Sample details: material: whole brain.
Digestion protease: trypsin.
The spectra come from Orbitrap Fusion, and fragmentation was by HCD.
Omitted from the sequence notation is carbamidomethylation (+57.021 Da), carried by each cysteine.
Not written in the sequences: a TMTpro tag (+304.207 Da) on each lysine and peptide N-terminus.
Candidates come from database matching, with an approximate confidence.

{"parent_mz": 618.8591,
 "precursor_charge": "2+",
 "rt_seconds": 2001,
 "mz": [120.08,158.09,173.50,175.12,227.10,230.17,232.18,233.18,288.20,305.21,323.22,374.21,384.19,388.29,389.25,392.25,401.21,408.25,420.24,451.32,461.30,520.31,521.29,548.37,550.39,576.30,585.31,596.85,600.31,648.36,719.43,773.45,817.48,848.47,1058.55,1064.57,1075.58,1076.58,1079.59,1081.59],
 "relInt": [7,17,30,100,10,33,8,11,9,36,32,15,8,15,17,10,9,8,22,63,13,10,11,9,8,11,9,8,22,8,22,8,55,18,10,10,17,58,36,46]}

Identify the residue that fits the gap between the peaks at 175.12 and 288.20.
The step is 113.08; leucine or isoleucine (L/I) has residue mass 113.08 and matches it.

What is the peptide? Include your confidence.
* DTVVETIR [almost certain]

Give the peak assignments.
158.09 (y1-17) | 175.12 (y1) | 288.20 (y2) | 305.21 (tag ion) | 389.25 (y3) | 392.25 (a1) | 420.24 (b1) | 521.29 (b2) | 719.43 (b4) | 817.48 (y7) | 848.47 (b5)

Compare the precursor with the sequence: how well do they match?
m/z calculated: 618.8596. Resulting error: -0.8 ppm.

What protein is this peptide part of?
Murinoglobulin-2 (Mug2, Q6IE52), residues 702 to 709; number of other genes with the same peptide: 1.

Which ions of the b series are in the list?
b1, b2, b4 and b5.